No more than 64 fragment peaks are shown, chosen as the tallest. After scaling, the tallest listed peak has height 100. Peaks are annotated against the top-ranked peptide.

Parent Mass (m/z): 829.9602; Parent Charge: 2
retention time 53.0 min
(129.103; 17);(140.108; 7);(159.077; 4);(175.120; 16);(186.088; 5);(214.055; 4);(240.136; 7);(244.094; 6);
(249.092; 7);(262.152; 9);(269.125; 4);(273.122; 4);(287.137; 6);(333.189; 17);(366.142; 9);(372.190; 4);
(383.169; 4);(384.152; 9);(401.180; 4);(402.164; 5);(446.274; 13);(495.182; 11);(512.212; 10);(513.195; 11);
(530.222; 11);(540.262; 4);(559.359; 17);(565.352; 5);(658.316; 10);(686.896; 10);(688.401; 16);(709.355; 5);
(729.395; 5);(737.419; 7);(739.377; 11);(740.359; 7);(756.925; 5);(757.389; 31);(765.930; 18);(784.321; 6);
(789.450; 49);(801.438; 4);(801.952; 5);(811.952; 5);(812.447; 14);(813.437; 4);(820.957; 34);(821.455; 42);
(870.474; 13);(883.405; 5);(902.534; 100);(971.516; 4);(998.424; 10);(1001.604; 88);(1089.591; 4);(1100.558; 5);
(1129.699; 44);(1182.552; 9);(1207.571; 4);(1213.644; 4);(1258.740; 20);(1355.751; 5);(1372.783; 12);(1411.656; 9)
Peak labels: 175.12 y1; 262.15 y2; 333.19 y3; 446.27 y4; 559.36 y5; 688.40 y6; 789.45 y7; 902.53 y8; 1001.60 y9; 1129.70 y10; 565.35 y10++; 1258.74 y11; 1372.78 y12; 686.90 y12++; 737.42 y13++; 765.93 y14++; 186.09 b3; 287.14 b4; 401.18 b5; 530.22 b6; 658.32 b7; 757.39 b8; 870.47 b9; 971.52 b10; 1100.56 b11; 1213.64 b12; 1355.75 y12-NH3; 756.93 y14-H2O++; 269.13 b4-H2O; 383.17 b5-H2O; 384.15 b5-NH3; 512.21 b6-H2O; 513.20 b6-NH3; 739.38 b8-H2O; 740.36 b8-NH3; 729.40 a8; 820.96 parent-H2O++; 159.08 int(GT); 244.09 int(NE); 273.12 int(GTN); 372.19 int(NEK); 402.16 int(GTNE); 821.46 parent-H2O++ M+1
Top candidate: GAGTNEKVLTEIIASR 99%
Mods: none; Calculated mass: 1657.8999 Da; Error: +3.6 ppm; Intensity explained: 83%; Bond coverage: 14 of 15; Organism: Homo sapiens; Observed mass: 1657.906 Da; Residues the ladder does not order: G1-A2

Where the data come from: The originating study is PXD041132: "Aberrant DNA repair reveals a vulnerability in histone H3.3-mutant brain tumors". Species: Homo sapiens. Experimental condition: strain: U2OS; material: cells (histone gel bands from total extract). The sample was digested using trypsin. The instrument was Q Exactive HF, and the fragmentation method was HCD.